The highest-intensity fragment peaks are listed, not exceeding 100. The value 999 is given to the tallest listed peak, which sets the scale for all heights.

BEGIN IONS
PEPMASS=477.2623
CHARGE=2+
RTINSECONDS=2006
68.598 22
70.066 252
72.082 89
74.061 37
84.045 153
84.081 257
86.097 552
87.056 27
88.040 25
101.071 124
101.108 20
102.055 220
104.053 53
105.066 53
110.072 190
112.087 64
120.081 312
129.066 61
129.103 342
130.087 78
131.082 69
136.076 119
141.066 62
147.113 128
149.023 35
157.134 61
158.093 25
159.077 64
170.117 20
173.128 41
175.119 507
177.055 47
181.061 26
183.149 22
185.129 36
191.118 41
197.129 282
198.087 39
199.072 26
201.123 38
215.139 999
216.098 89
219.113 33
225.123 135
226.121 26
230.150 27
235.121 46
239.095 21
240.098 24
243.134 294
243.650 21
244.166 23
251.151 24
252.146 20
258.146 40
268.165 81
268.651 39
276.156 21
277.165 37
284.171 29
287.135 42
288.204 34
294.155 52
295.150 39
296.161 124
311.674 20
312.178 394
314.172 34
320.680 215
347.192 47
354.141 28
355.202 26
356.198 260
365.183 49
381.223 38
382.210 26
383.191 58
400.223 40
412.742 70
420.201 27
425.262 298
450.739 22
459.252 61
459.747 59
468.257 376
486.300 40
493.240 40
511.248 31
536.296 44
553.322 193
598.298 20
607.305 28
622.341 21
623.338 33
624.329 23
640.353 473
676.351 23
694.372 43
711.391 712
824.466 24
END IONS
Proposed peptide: ELASQIHR [99%]
PTMs: none
Molecular formula: C40H68N14O13
Monoisotopic mass: 952.5090 Da
Precursor mass error: +1.1 ppm
Explained intensity: 67%
Bond coverage: 7 of 7
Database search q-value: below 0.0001
Precursor neutral mass: 952.510 Da
Order taken from the database: none
Peak identities: 84.045: Imm-E-H2O | 86.097: Imm-L/I | 101.071: Imm-Q | 102.055: a(1) | 110.072: Imm-H | 112.087: Imm-R-NH3 | 131.082: internal AS-CO | 141.066: internal AS-H2O | 157.134: internal LA-CO | 158.093: y(1)-NH3 | 159.077: internal AS | 175.119: y(1) | 185.129: internal LA | 198.087: internal SQ-H2O | 215.139: a(2) | 216.098: internal SQ | 225.123: b(2)-H2O | 243.134: b(2) | 251.151: internal IH | 268.651: y(4)-NH3 2+ | 277.165: y(4) 2+ | 287.135: internal ASQ | 295.150: y(2)-NH3 | 296.161: b(3)-H2O | 311.674: y(5)-H2O 2+ | 312.178: y(2) | 314.172: b(3) | 320.680: y(5) 2+ | 347.192: y(6)-H2O 2+ | 356.198: y(6) 2+ | 383.191: b(4)-H2O | 412.742: y(7) 2+ | 425.262: y(3) | 468.257: parent-H2O 2+ | 511.248: b(5)-H2O | 536.296: y(4)-NH3 | 553.322: y(4) | 622.341: y(5)-H2O | 640.353: y(5) | 711.391: y(6) | 824.466: y(7)

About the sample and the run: Species in the dataset: Homo sapiens and Mus musculus. The digest was prepared with trypsin. Recorded on Q Exactive.